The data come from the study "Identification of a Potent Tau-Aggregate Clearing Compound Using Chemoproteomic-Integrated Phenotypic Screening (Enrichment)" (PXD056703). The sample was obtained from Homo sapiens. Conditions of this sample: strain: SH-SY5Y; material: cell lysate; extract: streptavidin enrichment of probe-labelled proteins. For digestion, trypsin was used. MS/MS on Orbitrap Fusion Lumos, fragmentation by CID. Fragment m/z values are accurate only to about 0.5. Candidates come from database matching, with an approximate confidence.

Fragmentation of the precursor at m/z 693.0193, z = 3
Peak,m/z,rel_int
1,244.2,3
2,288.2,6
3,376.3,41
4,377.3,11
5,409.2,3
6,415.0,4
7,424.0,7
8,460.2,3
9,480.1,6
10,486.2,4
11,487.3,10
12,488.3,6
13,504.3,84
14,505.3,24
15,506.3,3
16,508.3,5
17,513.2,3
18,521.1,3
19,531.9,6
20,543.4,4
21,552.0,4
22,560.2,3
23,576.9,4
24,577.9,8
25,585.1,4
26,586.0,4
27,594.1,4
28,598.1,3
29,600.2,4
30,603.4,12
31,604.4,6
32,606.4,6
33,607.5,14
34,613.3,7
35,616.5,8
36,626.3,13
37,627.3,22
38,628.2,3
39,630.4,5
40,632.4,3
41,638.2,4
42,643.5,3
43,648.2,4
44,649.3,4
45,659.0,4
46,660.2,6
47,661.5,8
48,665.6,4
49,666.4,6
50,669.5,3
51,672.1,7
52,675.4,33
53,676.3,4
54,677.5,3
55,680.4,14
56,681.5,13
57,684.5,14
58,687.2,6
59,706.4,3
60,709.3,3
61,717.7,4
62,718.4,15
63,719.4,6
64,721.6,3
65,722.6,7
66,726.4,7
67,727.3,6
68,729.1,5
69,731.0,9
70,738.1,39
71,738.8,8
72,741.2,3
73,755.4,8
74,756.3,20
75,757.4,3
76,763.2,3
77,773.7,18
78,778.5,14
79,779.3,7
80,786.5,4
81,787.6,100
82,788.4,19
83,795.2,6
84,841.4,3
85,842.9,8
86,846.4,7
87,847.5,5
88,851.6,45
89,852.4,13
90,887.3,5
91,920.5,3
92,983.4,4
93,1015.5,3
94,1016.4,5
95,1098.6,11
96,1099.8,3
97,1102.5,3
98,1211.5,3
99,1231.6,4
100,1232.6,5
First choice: RGDALIEMESEQDVQK[TMT6plex] 0.99
Backbone bonds with an ion: 10 of 15; Protein match: G-rich sequence factor 1 (GRSF1, Q12849); Location: 193-208; Measured neutral mass: 2076.036 Da
Labelled peaks: 376.3 y1+; 377.3 y1+ 13C; 487.3 y2-NH3+; 504.3 y2+; 505.3 y2+ 13C; 513.2 b5+; 603.4 y3+; 604.4 y3+ 13C; 607.5 b11-H2O++; 626.3 b6+; 680.4 b12++; 718.4 y4+; 719.4 y4+ 13C; 726.4 y10++; 738.1 b13++; 755.4 b7+; 778.5 b14-H2O++; 787.6 b14++; 842.9 b15-NH3++ or b15-H2O++; 846.4 y5+; 847.5 y5+ 13C; 851.6 b15++; 1015.5 b9+; 1102.5 b10+; 1231.6 b11+